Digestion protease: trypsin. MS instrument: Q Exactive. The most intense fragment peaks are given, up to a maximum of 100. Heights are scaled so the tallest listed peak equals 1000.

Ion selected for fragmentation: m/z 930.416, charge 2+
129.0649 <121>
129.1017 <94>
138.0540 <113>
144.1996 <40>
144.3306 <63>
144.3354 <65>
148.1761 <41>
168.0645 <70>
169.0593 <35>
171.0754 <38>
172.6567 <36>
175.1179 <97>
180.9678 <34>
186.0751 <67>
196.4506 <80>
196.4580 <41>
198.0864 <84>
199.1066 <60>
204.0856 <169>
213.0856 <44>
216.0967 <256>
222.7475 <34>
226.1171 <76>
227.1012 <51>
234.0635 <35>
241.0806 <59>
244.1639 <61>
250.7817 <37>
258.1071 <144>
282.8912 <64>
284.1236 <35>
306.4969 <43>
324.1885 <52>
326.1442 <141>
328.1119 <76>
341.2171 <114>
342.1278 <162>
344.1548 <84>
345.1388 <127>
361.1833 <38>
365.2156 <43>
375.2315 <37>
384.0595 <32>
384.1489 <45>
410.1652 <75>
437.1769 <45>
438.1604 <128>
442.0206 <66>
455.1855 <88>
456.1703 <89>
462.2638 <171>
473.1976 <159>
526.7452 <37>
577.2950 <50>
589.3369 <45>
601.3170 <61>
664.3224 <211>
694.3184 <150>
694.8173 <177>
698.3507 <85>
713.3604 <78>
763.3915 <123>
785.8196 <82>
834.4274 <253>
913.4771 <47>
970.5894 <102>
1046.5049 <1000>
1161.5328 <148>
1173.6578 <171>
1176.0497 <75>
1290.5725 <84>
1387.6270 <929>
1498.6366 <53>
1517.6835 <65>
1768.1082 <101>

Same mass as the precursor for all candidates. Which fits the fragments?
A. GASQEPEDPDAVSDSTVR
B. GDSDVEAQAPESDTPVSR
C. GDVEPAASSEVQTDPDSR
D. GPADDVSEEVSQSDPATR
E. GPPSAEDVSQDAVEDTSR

A - GASQEPEDPDAVSDSTVR.

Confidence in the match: 99%
Fragment annotation: 129.0649: b2; 175.1179: y1; 198.0864: b3-18; 199.1066: int. EP-28; 213.0856: int. DP; 216.0967: b3; 227.1012: int. EP; 258.1071: int. QE; 284.1236: int. PDA; 326.1442: b4-18; 328.1119: int. DPD; 342.1278: int. PED; 344.1548: b4; 345.1388: int. SQE; 375.2315: y3; 455.1855: b5-18; 456.1703: b5-17; 462.2638: y4; 473.1976: b5; 577.2950: y5; 664.3224: y6; 694.3184: y13^2+; 694.8173: y13^2+ iso1; 763.3915: y7; 834.4274: y8; 1046.5049: y10; 1161.5328: y11; 1290.5725: y12; 1387.6270: y13